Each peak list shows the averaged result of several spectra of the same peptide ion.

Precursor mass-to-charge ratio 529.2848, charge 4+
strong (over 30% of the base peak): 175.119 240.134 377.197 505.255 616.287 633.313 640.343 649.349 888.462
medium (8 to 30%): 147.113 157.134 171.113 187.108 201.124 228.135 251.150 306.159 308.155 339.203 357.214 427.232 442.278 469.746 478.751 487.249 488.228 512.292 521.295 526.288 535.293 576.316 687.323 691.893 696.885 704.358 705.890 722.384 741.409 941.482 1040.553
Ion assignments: 175.119 = y1, 240.134 = b2-H2O, 251.150 = HI internal, 306.159 = y2, 339.203 = b3-H2O, 357.214 = b3, 377.197 = y3, 469.746 = b8-H2O²⁺, 478.751 = b8²⁺, 487.249 = y4-H2O, 488.228 = y4-NH3, 505.255 = y4, 526.288 = b9-H2O²⁺, 535.293 = b9²⁺, 576.316 = PHILD internal, 616.287 = y5-NH3, 633.313 = y5, 640.343 = b11-H2O²⁺, 649.349 = b11²⁺, 687.323 = y6-NH3, 704.358 = y6, 705.890 = b12²⁺, 722.384 = b6, 741.409 = b13²⁺
Plausible peptides:
* EKVVEHPHILDIAQQAMR | 99%
Share of listed intensity explained: 73% | Bond coverage: 11 of 17 | Protein: Peptidase T (pepT, P29745) | Position in protein: 324-341 | Protein's organism: Escherichia coli | Order not fixed by the main ion series: E1-V3, V4-H6, P7-H8, L10-D11

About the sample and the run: Organism of origin: Escherichia coli. Fragmentation mode: HCD.